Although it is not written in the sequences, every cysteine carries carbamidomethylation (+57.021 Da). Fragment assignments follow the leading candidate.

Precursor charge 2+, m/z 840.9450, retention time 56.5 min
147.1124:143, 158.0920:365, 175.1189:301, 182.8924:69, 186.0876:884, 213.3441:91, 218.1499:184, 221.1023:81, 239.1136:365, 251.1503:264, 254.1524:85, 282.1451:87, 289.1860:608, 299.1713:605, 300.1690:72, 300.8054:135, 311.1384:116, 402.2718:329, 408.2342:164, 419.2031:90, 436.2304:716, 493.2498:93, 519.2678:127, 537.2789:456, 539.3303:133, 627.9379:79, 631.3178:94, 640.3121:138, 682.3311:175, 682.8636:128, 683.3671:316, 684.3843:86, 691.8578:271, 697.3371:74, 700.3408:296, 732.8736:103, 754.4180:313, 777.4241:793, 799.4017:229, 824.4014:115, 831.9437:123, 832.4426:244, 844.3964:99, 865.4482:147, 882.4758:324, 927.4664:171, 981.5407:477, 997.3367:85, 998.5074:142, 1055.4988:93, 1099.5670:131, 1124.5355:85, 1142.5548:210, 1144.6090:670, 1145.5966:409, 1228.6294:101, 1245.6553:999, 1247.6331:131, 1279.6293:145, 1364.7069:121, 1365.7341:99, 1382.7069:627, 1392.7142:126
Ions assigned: 147.1124 = y1, 218.1499 = y2, 289.1860 = y3, 402.2718 = y4, 539.3303 = y5, 754.4180 = y8, 882.4758 = y9, 981.5407 = y10, 1144.6090 = y11, 1245.6553 = y12, 1382.7069 = y13, 691.8578 = y13 2+, 186.0876 = b2, 299.1713 = b3, 436.2304 = b4, 537.2789 = b5, 700.3408 = b6, 799.4017 = b7, 927.4664 = b8, 998.5074 = b9, 1142.5548 = b11, 1279.6293 = b12, 640.3121 = b12 2+, 1392.7142 = b13, 865.4482 = y9-NH3, 1228.6294 = y12-NH3, 1364.7069 = y13-H2O, 682.8636 = y13-H2O 2+, 282.1451 = b3-NH3, 419.2031 = b4-NH3, 519.2678 = b5-H2O, 682.3311 = b6-H2O, 1124.5355 = b11-H2O, 158.0920 = a2, 408.2342 = a4, 831.9437 = prec-H2O 2+, 832.4426 = prec-NH3 2+, 221.1023 = int. HT-H2O, 239.1136 = int. HT, 251.1503 = int. IH
Leading candidate: NAIHTYVQAGSHIAAK
ID confidence: very high
Next best: none
Mods: none
Molecular formula: C74H117N23O22
Error: +0.7 ppm
Cleavages seen: 13 of 15
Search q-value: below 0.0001
Source protein: Catalase (Cat, P04762)
Position in protein: 507-522
Organism: Rattus norvegicus
Neutral mass: 1679.875 Da

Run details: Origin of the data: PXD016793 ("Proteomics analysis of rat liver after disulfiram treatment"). The sample was sourced from Rattus norvegicus. The proteins were cleaved with trypsin. Fragmentation: HCD; instrument: Q Exactive.